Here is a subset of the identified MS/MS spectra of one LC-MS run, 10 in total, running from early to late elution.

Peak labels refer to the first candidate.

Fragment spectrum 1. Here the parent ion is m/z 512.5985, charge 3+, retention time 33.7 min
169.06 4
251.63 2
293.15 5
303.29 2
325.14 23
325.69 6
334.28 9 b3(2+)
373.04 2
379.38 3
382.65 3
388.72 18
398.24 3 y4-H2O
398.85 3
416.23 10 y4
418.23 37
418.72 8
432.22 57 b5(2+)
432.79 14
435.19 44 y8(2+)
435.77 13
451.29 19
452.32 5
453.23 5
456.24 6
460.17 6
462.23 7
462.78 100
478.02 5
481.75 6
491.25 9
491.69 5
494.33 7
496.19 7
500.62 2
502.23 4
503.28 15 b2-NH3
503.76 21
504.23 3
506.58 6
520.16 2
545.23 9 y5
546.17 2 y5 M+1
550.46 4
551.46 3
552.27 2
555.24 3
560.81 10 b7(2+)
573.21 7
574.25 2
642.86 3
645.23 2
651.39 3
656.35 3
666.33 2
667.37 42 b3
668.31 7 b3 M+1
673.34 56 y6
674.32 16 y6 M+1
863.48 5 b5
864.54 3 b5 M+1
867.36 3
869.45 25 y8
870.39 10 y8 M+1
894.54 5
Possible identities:
#1 [+304.2071]-QSM[+15.9949]PVQEPGSR (99%)
PTMs: a TMTpro tag on the N-terminus and oxidation on M3; Calculated mass: 1534.7734 Da; Cleavages seen: 4 of 10; Protein: phospholipase C (KY5_5660, A0A291QGJ5); Stretches of unproven order: Q1-M3, P4-V5, P8-R11

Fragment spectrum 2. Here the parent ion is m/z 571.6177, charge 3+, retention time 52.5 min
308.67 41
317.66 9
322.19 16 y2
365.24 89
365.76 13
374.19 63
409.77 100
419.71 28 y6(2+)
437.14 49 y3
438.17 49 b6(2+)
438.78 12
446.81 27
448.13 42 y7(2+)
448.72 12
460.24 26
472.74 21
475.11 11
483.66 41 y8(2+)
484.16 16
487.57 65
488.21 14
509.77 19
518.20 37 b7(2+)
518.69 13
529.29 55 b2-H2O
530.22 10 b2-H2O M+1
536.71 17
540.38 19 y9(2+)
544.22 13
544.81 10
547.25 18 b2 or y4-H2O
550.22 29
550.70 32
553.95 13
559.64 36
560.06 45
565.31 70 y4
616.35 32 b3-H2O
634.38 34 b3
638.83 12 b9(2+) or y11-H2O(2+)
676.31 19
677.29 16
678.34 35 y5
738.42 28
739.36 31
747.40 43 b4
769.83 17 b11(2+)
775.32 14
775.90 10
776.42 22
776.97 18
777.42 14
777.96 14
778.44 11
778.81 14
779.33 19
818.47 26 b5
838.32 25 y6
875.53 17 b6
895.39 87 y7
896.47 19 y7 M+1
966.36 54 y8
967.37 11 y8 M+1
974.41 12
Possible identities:
#1 [+304.2071]-NQSLAGC[+57.0215]LQDM[+15.9949]R (99%)
PTMs: a TMTpro tag on the N-terminus, carbamidomethylation on C7 and oxidation on M11; Calculated mass: 1711.8306 Da; Cleavages seen: 9 of 11; Protein: Lipoprotein (KY5_1924c, A0A291Q5Q7); Stretches of unproven order: N1-S3

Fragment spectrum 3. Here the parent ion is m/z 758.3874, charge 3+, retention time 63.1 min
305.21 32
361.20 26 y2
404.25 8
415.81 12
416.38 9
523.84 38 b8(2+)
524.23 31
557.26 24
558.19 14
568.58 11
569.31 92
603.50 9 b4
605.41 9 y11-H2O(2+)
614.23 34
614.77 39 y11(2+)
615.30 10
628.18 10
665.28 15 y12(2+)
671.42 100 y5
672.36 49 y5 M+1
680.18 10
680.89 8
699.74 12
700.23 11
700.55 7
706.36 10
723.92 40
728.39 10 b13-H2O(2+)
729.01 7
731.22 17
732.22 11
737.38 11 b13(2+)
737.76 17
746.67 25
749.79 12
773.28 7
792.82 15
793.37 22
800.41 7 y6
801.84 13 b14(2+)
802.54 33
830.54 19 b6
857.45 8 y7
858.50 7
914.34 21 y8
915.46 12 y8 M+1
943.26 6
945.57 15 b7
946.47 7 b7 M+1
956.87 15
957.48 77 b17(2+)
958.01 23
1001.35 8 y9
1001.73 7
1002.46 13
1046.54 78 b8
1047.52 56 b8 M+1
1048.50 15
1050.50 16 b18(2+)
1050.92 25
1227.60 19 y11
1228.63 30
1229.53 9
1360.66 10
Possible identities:
#1 [+304.2071]-AVGAQVDTPESGGEPNVWR (99%)
PTMs: a TMTpro tag on the N-terminus; Calculated mass: 2272.1409 Da; Cleavages seen: 11 of 18; Protein: 3-phosphoshikimate 1-carboxyvinyltransferase (aroA, A0A291QFR3); Stretches of unproven order: A1-A4, Q5-V6, P9-E10, P15-V17

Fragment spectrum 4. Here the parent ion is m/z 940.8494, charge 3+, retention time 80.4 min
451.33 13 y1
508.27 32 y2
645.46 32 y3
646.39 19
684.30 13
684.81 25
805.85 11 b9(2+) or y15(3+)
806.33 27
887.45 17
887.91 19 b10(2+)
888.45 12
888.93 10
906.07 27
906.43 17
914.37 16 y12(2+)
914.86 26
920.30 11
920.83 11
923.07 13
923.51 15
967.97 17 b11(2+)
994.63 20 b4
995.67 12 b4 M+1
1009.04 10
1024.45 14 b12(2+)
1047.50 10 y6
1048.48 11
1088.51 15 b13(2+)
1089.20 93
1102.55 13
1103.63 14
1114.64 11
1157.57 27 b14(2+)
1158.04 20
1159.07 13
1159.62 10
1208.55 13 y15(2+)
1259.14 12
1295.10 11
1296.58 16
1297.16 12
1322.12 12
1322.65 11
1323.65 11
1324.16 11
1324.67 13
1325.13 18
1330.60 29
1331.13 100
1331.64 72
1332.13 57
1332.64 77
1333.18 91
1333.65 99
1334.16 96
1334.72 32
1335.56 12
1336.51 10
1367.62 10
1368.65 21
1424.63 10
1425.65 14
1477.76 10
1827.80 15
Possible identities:
#1 [+304.2071]-TVGK[+304.2071]PGEWFYC[+57.0215]LEHGK[+304.2071] (90%)
PTMs: a TMTpro tag on the N-terminus, a TMTpro tag on K4, carbamidomethylation on C11 and a TMTpro tag on K16; Calculated mass: 2819.5250 Da; Cleavages seen: 8 of 15; Protein: SPOR domain-containing protein (KY5_2265c, A0A291Q715); Stretches of unproven order: V2-K4, P5-Y10

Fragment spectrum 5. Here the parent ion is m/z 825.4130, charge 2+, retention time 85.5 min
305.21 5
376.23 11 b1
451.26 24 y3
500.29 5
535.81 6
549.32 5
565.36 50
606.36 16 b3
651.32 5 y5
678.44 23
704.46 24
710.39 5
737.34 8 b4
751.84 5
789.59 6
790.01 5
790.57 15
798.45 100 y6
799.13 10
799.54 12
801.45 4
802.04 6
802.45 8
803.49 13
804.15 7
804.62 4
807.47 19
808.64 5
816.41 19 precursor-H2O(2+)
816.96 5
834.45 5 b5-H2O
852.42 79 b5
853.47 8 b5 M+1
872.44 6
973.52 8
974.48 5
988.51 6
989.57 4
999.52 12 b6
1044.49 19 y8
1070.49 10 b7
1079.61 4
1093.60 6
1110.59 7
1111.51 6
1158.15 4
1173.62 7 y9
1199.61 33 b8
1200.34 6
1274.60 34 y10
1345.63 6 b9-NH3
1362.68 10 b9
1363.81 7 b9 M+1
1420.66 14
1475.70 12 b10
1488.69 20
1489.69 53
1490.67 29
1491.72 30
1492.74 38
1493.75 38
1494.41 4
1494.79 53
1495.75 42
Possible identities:
#1 [+304.2071]-ATEMDFAEYLR (99%)
PTMs: a TMTpro tag on the N-terminus; Calculated mass: 1648.8091 Da; Cleavages seen: 10 of 10; Protein: Beta-lactamase class C penicillin binding protein (KY5_2462, A0A291Q6R9); Stretches of unproven order: none

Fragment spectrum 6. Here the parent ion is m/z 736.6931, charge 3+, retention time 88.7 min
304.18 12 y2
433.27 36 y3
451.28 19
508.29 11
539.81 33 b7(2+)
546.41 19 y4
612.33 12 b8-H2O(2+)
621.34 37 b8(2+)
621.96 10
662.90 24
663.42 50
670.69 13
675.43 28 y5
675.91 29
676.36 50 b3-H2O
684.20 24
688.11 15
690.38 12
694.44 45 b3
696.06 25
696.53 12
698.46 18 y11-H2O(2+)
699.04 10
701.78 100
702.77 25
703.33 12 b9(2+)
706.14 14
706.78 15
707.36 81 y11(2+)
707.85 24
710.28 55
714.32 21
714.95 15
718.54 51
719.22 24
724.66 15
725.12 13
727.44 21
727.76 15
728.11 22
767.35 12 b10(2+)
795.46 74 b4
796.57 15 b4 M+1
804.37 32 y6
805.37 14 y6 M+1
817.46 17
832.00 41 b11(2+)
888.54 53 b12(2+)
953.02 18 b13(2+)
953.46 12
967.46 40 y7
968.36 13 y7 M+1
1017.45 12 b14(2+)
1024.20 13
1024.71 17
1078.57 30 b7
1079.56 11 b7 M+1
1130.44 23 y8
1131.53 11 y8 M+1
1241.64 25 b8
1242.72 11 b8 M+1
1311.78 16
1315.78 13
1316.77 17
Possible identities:
#1 [+304.2071]-FLETPDAYYEELEER (99%)
PTMs: a TMTpro tag on the N-terminus; Calculated mass: 2207.0595 Da; Cleavages seen: 10 of 14; Protein: 4-hydroxyphenylpyruvate dioxygenase (KY5_6719, A0A291QJN3); Stretches of unproven order: F1-E3, P5-A7

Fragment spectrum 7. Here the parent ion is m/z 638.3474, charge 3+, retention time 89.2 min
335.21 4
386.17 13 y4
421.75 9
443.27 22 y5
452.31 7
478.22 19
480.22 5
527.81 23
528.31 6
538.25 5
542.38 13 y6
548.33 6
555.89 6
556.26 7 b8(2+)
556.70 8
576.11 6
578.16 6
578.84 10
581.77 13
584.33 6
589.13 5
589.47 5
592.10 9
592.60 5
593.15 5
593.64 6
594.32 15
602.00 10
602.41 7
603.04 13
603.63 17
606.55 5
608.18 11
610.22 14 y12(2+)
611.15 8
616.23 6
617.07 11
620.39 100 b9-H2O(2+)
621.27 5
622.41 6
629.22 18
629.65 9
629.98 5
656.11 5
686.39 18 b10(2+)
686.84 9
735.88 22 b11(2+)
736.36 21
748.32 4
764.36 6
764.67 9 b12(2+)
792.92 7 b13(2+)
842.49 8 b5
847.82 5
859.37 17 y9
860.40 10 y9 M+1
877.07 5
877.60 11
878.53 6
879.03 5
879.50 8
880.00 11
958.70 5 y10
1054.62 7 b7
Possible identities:
#1 [+304.2071]-VYGAM[+15.9949]LVGM[+15.9949]LVGGGPR (90%)
PTMs: a TMTpro tag on the N-terminus, oxidation on M5 and oxidation on M9; Calculated mass: 1912.0235 Da; Cleavages seen: 9 of 15; Protein: Streptogrisin-C (Serine protease C) (SGPC) (KY5_0717, A0A291Q2M1); Stretches of unproven order: V1-A4, M9-L10, G14-R16

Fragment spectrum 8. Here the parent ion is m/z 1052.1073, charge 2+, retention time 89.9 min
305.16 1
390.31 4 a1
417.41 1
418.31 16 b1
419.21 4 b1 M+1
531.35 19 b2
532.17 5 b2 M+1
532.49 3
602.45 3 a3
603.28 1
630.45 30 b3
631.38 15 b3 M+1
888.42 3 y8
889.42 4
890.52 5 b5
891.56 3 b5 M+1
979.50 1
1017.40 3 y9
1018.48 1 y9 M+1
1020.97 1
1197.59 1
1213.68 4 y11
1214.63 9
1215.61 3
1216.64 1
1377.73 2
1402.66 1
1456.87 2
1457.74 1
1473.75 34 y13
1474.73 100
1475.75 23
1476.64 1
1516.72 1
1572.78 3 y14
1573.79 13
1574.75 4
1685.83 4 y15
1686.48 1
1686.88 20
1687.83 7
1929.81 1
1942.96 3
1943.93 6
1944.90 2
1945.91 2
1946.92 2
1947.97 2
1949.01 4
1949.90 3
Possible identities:
#1 [+304.2071]-ILVPYPVESQLSGIQR (90%)
PTMs: a TMTpro tag on the N-terminus; Calculated mass: 2102.2060 Da; Cleavages seen: 6 of 15; Protein: Beta-galactosidase (KY5_7374, A0A291QLF4); Stretches of unproven order: P4-Y5, P6-V7, S9-R16

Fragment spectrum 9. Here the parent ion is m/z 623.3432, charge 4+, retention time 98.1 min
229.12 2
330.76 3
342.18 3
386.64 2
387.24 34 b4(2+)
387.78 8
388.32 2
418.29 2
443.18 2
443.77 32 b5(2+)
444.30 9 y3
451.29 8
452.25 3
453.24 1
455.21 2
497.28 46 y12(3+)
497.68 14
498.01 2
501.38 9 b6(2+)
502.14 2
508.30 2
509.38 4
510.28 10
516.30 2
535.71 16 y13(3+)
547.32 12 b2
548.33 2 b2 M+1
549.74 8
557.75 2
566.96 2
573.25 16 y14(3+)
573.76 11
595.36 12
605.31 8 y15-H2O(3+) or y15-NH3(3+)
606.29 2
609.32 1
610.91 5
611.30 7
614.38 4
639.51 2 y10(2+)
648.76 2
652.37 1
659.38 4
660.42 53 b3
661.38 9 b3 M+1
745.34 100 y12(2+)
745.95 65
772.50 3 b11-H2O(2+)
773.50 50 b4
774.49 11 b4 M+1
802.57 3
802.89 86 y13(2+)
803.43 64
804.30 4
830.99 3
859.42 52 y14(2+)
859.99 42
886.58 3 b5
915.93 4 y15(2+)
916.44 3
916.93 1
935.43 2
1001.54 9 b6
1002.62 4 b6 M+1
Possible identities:
#1 [+304.2071]-IELLLDPDSFNEVEQLRR (99%)
PTMs: a TMTpro tag on the N-terminus; Calculated mass: 2489.3450 Da; Cleavages seen: 7 of 17; Protein: Acetyl-coenzyme A carboxyl transferase alpha chain (KY5_5712, A0A291QG11); Stretches of unproven order: I1-E2, P7-D8, S9-Q15, L16-R18

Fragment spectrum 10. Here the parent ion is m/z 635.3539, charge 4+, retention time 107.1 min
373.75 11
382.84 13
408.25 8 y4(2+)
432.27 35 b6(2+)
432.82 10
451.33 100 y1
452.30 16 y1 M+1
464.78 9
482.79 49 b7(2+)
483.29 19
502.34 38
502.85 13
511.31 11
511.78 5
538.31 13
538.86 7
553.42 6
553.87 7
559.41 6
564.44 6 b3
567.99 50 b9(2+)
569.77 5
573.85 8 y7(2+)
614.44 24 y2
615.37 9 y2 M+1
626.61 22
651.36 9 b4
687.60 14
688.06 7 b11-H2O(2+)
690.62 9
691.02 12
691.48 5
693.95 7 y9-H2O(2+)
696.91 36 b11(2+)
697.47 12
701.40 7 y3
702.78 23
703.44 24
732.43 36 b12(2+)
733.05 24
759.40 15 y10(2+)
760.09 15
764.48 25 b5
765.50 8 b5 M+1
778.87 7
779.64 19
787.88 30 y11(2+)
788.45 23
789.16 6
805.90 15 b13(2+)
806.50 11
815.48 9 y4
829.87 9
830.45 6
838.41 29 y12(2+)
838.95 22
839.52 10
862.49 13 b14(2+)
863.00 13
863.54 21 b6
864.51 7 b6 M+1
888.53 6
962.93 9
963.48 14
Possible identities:
#1 [+304.2071]-ATSSLVTGIEEAFINSYK[+304.2071] (99%)
PTMs: a TMTpro tag on the N-terminus and a TMTpro tag on K18; Calculated mass: 2537.3874 Da; Cleavages seen: 14 of 17; Protein: Geranyl diphosphate 2-C-methyltransferase (KY5_0685, A0A291Q2F3); Stretches of unproven order: A1-S3

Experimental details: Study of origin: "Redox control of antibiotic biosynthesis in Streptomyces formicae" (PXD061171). Material from Streptomyces formicae was analysed. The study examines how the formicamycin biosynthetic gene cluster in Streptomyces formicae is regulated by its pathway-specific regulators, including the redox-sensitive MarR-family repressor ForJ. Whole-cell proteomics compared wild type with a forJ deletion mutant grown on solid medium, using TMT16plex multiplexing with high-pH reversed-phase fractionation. Sample details: material: whole-cell biomass; medium: SFM agar; time: 5 days growth. The enzyme used for digestion was trypsin. Fragmentation by CID; spectra measured on Orbitrap Eclipse. Fragment tolerance: 0.5 m/z.